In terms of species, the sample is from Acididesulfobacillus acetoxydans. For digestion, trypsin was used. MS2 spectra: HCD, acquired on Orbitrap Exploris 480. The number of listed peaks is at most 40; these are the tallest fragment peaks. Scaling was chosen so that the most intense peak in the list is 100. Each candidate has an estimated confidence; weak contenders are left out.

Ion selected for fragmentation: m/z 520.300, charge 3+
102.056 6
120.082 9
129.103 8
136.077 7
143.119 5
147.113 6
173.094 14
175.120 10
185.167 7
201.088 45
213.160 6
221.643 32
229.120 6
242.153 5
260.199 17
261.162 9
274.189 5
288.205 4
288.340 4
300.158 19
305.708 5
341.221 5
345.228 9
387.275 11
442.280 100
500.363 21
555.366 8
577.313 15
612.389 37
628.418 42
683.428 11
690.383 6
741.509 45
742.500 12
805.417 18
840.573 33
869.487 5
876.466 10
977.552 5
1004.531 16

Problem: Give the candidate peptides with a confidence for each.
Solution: KWYVIDAAGLPLGR (0.99)

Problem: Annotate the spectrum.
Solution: 175.120 y1, 345.228 y3, 442.280 y4, 221.643 y4 2+, 555.366 y5, 612.389 y6, 683.428 y7, 869.487 y9, 577.313 b4, 805.417 b6, 876.466 b7, 1004.531 b9, 185.167 internal-VI-CO, 213.160 internal-VI, 229.120 internal-ID, 242.153 internal-AGL, 136.077 Y immonium
Likely interfering peptide: AEVLQILVR [z=2] - 201.088 b2, 274.189 y2, 300.158 b3, 387.275 y3, 628.418 y5, 840.573 y7